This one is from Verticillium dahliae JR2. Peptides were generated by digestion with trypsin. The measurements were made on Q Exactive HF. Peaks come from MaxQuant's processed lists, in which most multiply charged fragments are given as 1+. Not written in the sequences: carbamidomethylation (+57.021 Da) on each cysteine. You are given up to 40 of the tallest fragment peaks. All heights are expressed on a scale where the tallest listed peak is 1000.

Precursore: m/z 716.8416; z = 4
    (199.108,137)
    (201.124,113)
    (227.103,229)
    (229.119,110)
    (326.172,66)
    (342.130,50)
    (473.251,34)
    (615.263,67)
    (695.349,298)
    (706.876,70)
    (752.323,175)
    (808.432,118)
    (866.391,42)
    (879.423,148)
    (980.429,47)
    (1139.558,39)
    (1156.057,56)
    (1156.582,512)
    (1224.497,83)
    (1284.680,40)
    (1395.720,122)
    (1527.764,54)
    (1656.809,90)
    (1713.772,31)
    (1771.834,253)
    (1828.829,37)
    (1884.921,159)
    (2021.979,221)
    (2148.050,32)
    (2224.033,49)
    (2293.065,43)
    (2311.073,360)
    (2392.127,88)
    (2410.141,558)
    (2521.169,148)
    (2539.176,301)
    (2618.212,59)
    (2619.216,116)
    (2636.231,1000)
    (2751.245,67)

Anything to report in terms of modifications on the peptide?
None to report.

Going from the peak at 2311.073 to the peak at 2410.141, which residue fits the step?
Difference 99.068, in line with valine (V) (residue mass 99.068).

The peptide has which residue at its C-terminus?
Arginine (R).

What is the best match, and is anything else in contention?
1) IDPEVSSDHLDEDQKPNHISQAFSR (confidence 99%)

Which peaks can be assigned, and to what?
2636.231  y23
2410.141  y21
1156.582  y10
2311.073  y20
2539.176  y22
695.349  y6
1771.834  y15
227.103  internal PE
2021.979  y17
1884.921  y16
879.423  y23³⁺
2521.169  y22-H2O
199.108  internal PE-CO
1395.720  y12-NH3
808.432  y7
2619.216  y23-NH3
201.124  a2
229.119  b2
1656.809  y14
2392.127  y21-H2O
706.876  y12²⁺
615.263  internal PEVSSD
2751.245  y24
326.172  b3
2618.212  y23-H2O
1527.764  y13
342.130  internal DPE
2224.033  y19
980.429  b9
2293.065  y20-H2O
1284.680  y11
1139.558  y10-NH3
473.251  y8²⁺

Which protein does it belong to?
FGGY-family pentulose kinase (BJF96_g911, A0AA44WS95), residues 312 to 336 (other genes whose proteins hold it: 1).

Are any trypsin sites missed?
No.

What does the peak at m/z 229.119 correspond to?
What appears at m/z 229.119 is b2, namely the first 2 residues (ID), charge 1+.